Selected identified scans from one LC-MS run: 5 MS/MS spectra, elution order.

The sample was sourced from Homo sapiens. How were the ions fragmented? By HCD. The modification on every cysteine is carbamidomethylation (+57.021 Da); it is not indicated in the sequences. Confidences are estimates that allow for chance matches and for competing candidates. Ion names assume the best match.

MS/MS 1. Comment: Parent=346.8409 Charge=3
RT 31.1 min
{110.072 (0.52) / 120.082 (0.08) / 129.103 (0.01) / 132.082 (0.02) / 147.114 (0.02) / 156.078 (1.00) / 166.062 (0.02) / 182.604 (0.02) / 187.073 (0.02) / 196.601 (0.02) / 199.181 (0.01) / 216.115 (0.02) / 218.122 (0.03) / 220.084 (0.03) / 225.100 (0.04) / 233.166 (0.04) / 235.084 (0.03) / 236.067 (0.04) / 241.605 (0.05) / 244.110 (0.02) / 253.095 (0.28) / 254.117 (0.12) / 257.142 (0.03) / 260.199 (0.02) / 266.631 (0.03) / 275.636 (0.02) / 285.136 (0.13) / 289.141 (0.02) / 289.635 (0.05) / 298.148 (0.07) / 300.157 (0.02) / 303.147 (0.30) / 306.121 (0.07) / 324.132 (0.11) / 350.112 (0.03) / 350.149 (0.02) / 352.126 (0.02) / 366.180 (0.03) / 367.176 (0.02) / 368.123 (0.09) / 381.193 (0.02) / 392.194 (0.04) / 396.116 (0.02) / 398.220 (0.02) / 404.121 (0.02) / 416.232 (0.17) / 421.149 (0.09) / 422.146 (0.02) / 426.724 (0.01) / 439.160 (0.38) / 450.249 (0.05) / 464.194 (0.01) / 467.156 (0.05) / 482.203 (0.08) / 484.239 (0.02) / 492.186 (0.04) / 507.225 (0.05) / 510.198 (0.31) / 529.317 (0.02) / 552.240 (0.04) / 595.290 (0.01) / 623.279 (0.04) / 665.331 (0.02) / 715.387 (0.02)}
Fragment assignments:
156.078 → y1
303.147 → y2
416.232 → y3
529.317 → y4
715.387 → y6
426.724 → y7++
484.239 → y8++
187.073 → b2
324.132 → b3
439.160 → b4
220.084 → b4++
510.198 → b5
623.279 → b6
285.136 → y2-H2O
398.220 → y3-H2O
306.121 → b3-H2O
421.149 → b4-H2O
492.186 → b5-H2O
482.203 → a5
595.290 → a6
225.100 → internal DH-CO
253.095 → internal DH
300.157 → internal DAL
368.123 → internal DHD
110.072 → immonium H
120.082 → immonium F
Proposed peptide: ADHDALLFH
Assignment confidence: 99%
Other candidates: none close
Calculated monoisotopic mass: 1037.4930 Da
Error: +7.5 ppm
Intensity explained: 77%
Bond coverage: 8 of 8
Measured neutral mass: 1037.501 Da

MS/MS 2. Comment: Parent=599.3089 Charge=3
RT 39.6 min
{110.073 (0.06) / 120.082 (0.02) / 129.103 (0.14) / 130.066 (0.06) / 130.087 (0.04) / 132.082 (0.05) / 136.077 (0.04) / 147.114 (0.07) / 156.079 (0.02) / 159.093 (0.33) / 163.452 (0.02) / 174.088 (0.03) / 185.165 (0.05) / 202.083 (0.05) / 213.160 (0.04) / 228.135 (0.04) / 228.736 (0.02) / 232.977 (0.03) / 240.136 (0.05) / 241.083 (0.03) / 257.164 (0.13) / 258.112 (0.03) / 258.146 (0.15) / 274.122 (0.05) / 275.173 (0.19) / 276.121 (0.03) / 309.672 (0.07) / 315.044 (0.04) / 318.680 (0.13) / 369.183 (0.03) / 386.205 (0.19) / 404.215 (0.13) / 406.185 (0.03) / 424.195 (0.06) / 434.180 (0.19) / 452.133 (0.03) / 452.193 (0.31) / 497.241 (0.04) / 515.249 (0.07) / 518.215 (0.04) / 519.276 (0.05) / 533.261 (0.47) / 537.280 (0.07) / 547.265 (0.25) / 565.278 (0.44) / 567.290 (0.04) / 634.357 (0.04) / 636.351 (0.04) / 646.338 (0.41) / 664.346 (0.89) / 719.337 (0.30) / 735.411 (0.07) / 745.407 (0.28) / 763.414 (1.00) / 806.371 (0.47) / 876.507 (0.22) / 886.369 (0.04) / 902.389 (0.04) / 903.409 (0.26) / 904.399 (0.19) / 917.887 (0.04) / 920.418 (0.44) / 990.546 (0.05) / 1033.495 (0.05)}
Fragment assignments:
147.114 → y1
275.173 → y2
404.215 → y3
533.261 → y4
719.337 → y5
806.371 → y6
920.418 → y7
1033.495 → y8
452.193 → b4
565.278 → b5
664.346 → b6
763.414 → b7
876.507 → b8
990.546 → b9
129.103 → y1-H2O
130.087 → y1-NH3
257.164 → y2-H2O
258.146 → y2-NH3
386.205 → y3-H2O
515.249 → y4-H2O
434.180 → b4-H2O
547.265 → b5-H2O
646.338 → b6-H2O
745.407 → b7-H2O
424.195 → a4
537.280 → a5
636.351 → a6
174.088 → internal NS-CO
185.165 → internal LV-CO
202.083 → internal NS
213.160 → internal LV
228.135 → internal IN
258.112 → internal EQ
274.122 → internal SW
110.073 → immonium H
159.093 → immonium W
Proposed peptide: ENAHLVVINSWEEQK
Assignment confidence: 99%
Other candidates: none close
Calculated monoisotopic mass: 1794.8901 Da
Error: +8.2 ppm
Intensity explained: 83%
Bond coverage: 11 of 14
Measured neutral mass: 1794.905 Da

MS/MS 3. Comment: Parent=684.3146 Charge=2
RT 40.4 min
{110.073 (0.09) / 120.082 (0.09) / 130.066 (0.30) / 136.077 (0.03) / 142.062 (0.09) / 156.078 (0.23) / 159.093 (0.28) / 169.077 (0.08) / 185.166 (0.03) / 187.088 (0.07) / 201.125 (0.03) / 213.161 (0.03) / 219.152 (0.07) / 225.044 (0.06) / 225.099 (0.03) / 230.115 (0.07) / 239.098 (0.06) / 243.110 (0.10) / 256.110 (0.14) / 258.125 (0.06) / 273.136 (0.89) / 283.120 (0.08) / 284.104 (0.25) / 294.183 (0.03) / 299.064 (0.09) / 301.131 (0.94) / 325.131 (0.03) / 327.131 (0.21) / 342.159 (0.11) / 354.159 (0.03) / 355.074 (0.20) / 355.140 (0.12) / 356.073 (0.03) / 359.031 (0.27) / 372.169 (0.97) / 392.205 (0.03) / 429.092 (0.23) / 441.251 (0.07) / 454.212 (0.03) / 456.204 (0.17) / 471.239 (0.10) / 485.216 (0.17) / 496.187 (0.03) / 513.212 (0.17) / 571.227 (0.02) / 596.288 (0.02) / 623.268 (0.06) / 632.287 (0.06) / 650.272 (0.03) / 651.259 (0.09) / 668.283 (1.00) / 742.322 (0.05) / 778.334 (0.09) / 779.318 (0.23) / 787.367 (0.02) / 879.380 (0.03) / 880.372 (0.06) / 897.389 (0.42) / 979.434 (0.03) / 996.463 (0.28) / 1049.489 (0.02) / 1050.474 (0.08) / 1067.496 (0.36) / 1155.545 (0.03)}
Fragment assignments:
156.078 → y1
342.159 → y2
456.204 → y3
571.227 → y4
668.283 → y5
897.389 → y7
996.463 → y8
1067.496 → y9
301.131 → b2
372.169 → b3
471.239 → b4
650.272 → y5-H2O
651.259 → y5-NH3
778.334 → y6-H2O
779.318 → y6-NH3
879.380 → y7-H2O
880.372 → y7-NH3
979.434 → y8-NH3
1049.489 → y9-H2O
1050.474 → y9-NH3
283.120 → b2-H2O
284.104 → b2-NH3
354.159 → b3-H2O
355.140 → b3-NH3
454.212 → b4-NH3
273.136 → a2
201.125 → internal VT
230.115 → internal TQ
258.125 → internal WA
327.131 → internal PDN
513.212 → internal PDNW
110.073 → immonium H
159.093 → immonium W
Proposed peptide: NWAVTQPDNWH
Assignment confidence: 99%
Other candidates: none close
Calculated monoisotopic mass: 1366.6054 Da
Error: +6.7 ppm
Intensity explained: 75%
Bond coverage: 8 of 10
Measured neutral mass: 1366.615 Da

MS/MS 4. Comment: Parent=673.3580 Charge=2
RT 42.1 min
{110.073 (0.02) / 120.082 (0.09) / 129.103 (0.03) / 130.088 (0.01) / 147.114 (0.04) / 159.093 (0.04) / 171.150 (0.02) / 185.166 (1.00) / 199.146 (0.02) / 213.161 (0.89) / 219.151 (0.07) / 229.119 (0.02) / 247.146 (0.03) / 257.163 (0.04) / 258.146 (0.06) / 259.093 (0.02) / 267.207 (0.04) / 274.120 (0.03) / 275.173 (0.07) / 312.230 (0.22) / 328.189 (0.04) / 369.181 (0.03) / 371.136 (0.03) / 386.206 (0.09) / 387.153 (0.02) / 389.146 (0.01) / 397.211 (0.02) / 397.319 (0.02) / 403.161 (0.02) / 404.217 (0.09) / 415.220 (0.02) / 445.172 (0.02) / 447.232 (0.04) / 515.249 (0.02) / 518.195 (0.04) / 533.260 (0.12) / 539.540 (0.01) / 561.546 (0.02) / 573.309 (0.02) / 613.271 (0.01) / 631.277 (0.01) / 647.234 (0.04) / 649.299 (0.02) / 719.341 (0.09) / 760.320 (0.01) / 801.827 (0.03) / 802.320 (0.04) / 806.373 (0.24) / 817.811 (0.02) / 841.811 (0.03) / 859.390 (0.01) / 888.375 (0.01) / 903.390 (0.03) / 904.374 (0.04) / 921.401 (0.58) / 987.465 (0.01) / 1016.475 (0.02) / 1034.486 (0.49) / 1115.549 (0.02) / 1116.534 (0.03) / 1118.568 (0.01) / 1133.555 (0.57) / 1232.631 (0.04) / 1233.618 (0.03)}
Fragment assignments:
147.114 → y1
275.173 → y2
404.217 → y3
533.260 → y4
719.341 → y5
806.373 → y6
921.401 → y7
1034.486 → y8
1133.555 → y9
1232.631 → y10
213.161 → b2
312.230 → b3
129.103 → y1-H2O
130.088 → y1-NH3
257.163 → y2-H2O
258.146 → y2-NH3
386.206 → y3-H2O
515.249 → y4-H2O
903.390 → y7-H2O
904.374 → y7-NH3
1016.475 → y8-H2O
1115.549 → y9-H2O
1116.534 → y9-NH3
185.166 → a2
171.150 → internal VV-CO
199.146 → internal VV
229.119 → internal IN(deam)
259.093 → internal EE
274.120 → internal SW
328.189 → internal VIN(deam)
371.136 → internal N(deam)SW-H2O
387.153 → internal EEQ
389.146 → internal N(deam)SW
403.161 → internal SWE
415.220 → internal VIN(deam)S
445.172 → internal WEE
518.195 → internal N(deam)SWE
159.093 → immonium W
Proposed peptide: LVVIN(deam)SWEEQK
Assignment confidence: 99%
Other candidates: none close
Calculated monoisotopic mass: 1344.6925 Da
Error: +6.6 ppm
Intensity explained: 88%
Bond coverage: 10 of 10
Measured neutral mass: 1344.701 Da

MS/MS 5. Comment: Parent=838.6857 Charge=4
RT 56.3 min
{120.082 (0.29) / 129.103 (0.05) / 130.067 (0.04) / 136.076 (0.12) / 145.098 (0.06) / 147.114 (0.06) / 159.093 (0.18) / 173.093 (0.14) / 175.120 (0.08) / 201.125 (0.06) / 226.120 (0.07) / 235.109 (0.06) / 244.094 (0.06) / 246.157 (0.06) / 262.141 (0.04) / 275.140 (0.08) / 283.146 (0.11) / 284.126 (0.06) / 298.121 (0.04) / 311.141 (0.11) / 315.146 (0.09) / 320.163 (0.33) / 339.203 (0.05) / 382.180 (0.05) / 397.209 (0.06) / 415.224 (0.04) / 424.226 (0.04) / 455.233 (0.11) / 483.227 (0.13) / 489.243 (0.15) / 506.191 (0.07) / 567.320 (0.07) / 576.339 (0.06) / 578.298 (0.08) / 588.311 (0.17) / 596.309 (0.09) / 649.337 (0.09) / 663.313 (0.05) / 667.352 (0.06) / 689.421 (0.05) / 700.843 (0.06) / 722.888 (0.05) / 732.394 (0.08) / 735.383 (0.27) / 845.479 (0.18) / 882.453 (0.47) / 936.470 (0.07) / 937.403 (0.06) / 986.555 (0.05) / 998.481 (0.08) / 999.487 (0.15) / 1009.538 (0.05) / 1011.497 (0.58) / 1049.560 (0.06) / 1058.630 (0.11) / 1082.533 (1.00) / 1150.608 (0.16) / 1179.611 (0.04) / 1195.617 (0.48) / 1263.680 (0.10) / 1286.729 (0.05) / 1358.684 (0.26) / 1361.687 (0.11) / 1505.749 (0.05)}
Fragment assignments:
175.120 → y1
246.157 → y2
489.243 → y4
588.311 → y5
735.383 → y6
882.453 → y7
1011.497 → y8
1082.533 → y9
1195.617 → y10
1358.684 → y11
1505.749 → y12
145.098 → internal TA-CO
173.093 → internal TA
201.125 → internal IS
244.094 → internal NE
283.146 → internal FY-CO
311.141 → internal FY
320.163 → internal TAF
382.180 → internal AFY
424.226 → internal FYL
483.227 → internal TAFY
120.082 → immonium F
136.076 → immonium Y
159.093 → immonium W
Proposed peptide: (carb)-WKNLDGISHAPNAVKTAFYLAEFFVNEAR
Assignment confidence: 90%
Other candidates: none close
Calculated monoisotopic mass: 3350.6836 Da
Error: +9.0 ppm
Intensity explained: 64%
Bond coverage: 11 of 28
Measured neutral mass: 3350.714 Da